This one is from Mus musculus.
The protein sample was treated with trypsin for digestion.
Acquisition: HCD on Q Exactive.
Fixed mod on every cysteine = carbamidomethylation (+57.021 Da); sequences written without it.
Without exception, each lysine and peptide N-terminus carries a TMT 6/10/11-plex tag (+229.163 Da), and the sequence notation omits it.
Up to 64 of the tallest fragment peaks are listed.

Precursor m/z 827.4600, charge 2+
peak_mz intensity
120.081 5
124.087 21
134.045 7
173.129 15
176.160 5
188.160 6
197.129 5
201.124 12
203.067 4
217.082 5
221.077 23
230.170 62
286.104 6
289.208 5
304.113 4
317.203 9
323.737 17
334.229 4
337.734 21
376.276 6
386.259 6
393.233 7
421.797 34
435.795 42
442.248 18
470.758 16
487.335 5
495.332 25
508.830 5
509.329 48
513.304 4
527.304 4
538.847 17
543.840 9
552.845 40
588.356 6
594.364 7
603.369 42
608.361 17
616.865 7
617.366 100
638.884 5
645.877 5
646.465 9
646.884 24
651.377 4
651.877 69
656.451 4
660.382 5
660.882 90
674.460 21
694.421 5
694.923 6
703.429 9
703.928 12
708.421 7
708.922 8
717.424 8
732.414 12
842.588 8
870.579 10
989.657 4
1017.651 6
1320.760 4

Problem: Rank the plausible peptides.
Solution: SKPVFSESLSD
Confidence: confident, 99%
Other contenders: -

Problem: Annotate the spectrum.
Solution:
m/z 120.081: immonium F
m/z 134.045: y1
m/z 173.129: internal-SL-CO
m/z 197.129: internal-PV
m/z 201.124: internal-SL
m/z 203.067: y2-H2O
m/z 217.082: internal-SE
m/z 221.077: y2
m/z 230.170: whole tag
m/z 286.104: internal-SES-H2O
m/z 289.208: a1
m/z 304.113: internal-SES
m/z 317.203: b1
m/z 509.329: b5^2
m/z 543.840: b6-H2O^2
m/z 552.845: b6^2
m/z 608.361: b7-H2O^2
m/z 617.366: b7^2
m/z 646.465: a2
m/z 651.877: b8-H2O^2
m/z 656.451: b2-H2O
m/z 660.882: b8^2
m/z 674.460: b2
m/z 708.421: b9-H2O^2
m/z 708.922: b9-H2O^2 iso1
m/z 717.424: b9^2
m/z 842.588: a4
m/z 870.579: b4
m/z 989.657: a5
m/z 1017.651: b5
m/z 1320.760: b8